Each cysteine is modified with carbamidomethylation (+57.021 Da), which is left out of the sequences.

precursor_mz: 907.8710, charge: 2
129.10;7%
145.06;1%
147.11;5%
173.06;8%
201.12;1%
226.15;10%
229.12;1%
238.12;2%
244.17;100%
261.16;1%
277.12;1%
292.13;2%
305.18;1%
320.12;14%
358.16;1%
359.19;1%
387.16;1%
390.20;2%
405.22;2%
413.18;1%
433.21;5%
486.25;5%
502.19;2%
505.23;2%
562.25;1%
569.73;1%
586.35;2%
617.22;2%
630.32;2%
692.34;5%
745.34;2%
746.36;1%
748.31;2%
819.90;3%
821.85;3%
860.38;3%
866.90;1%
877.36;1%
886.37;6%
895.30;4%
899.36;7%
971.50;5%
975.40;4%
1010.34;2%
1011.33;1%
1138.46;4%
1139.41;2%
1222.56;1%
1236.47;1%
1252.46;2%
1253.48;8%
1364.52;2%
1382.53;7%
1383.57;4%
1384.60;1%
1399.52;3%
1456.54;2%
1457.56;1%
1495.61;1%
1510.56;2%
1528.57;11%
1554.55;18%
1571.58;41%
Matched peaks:
ion	m/z
y1	147.11
y2	244.17
y3	359.19
y5	630.32
y6	745.34
y7	860.38
y8	975.40
y9	1138.46
y9++	569.73
y10	1253.48
y11	1382.53
y12	1495.61
y12++	748.31
y13++	821.85
b1	173.06
b2	320.12
b3	433.21
b4	562.25
b11	1456.54
b12	1571.58
y1-H2O	129.10
y2-H2O	226.15
y10-NH3	1236.47
y11-H2O	1364.52
b12-NH3	1554.55
a1	145.06
a2	292.13
a3	405.22
precursor-NH3++	899.36
internal FL	261.16
internal LED	358.16
internal DDR	387.16
internal FLE	390.20
internal DDDR	502.19
internal FLED	505.23
Ranking: {"[Carbamyl]-EFLEDYDDDRDDPK": "almost certain, 99%"}
Mods: carbamylation on the N-terminus | Chemical formula: C76H107N19O33 | Theoretical neutral mass: 1813.7279 Da | Precursor mass error: -0.2 ppm | Matched intensity: 79% | Bonds covered: 12 of 13 | Observed mass: 1813.727 Da | Residues the ladder does not order: R10-D11

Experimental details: The sample was sourced from Homo sapiens. Recorded for this sample: strain: U2OS; treatment: hydroxyurea; time: 2 h; extract: His10-SUMO-2 conjugate purification (denaturing). Digestion was done with trypsin. The fragmentation method was HCD.